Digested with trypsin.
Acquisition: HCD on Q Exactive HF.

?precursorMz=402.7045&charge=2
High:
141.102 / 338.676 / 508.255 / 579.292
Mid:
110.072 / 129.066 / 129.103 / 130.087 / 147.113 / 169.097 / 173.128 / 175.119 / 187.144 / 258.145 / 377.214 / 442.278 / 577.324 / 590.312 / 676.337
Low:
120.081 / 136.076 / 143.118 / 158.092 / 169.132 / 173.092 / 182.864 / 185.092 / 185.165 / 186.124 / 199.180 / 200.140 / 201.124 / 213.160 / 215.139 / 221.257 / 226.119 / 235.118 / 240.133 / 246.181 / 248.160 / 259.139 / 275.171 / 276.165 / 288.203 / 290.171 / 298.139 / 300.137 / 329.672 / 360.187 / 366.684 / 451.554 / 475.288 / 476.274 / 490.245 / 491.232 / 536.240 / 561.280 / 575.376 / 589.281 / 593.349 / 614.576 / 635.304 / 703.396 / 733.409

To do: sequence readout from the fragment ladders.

The precursor at m/z 402.7045, charge 2+, has a neutral mass of 803.394 Da.

Reading the y ions from the C-terminus, with water plus a proton (19.018) as the start:
y1 175.119: +156.101 = R
y2 276.165: +101.046 = T
y3 377.214: +101.049 = T
y4 508.255: +131.041 = M
y5 579.292: +71.037 = A
What remains between the final y ion and the whole peptide (MH+)? 225.11 = a gap, perhaps P + Q

b-ion ladder, read starting at the N-terminus, from a single proton (1.007):
b(n) 129.066: +128.059 = a gap, perhaps Q, or A + G
b(n) 226.119: +97.053 = P

What the steps support is [gap 128.059]PAMTTR; they leave the rest open.

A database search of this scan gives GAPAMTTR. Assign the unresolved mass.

- GA: calculated 128.059, observed 128.059
Calculated mass 803.396 Da; observed 803.394 Da.

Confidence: high
Assignments:
* 175.119 = y(1)
* 276.165 = y(2)
* 377.214 = y(3)
* 508.255 = y(4)
* 579.292 = y(5)
* 338.676 = y(6)²⁺
* 129.066 = b(2)
* 226.119 = b(3)
* 158.092 = y(1)-NH3
* 259.139 = y(2)-NH3
* 360.187 = y(3)-NH3
* 490.245 = y(4)-H2O
* 491.232 = y(4)-NH3
* 561.280 = y(5)-H2O
* 329.672 = y(6)-H2O²⁺
* 141.102 = int. AP-CO
* 169.097 = int. AP
* 240.133 = int. APA
* 300.137 = int. PAM